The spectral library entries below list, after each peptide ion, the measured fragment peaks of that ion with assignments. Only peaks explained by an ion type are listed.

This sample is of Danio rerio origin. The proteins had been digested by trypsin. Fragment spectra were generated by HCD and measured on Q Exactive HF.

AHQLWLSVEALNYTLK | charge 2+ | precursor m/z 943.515
337.162; 100 = b3
209.104; 86 = b2
1137.625; 63 = y10
1436.792; 53 = y12
1250.702; 53 = y11
450.244; 52 = b4
749.408; 35 = b6
1549.875; 31 = y13
636.327; 28 = b5
638.355; 23 = y5
951.514; 22 = y8
1677.898; 22 = y14
159.092; 20 = imm(W)
917.502; 14 = b8-H2O
1050.580; 13 = y9
822.471; 12 = y7
935.008; 12 = p-NH3^2
751.434; 12 = y6
181.109; 11 = a2
147.113; 11 = y1
361.247; 11 = y3
201.123; 10 = int LS
934.492; 8 = p-H2O^2
319.152; 8 = b3-H2O
Match probability: 99%

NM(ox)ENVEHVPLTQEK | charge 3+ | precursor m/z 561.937
715.399; 100 = y6
358.203; 34 = y6^2
262.085; 29 = b2
505.259; 21 = y4
647.843; 20 = y11^2 iso1
647.345; 19 = y11^2
435.676; 14 = b7^2
147.113; 14 = y1
711.863; 13 = y12^2
276.155; 12 = y2
258.143; 11 = y2-H2O
198.087; 11 = b2-CH4SO
404.211; 10 = y3
Match probability: 99%

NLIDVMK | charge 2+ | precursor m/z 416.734
200.139; 100 = a2
605.333; 88 = y5
492.246; 62 = y4
278.153; 41 = y2
147.113; 23 = y1
228.133; 22 = b2
377.218; 19 = y3
Match probability: 98%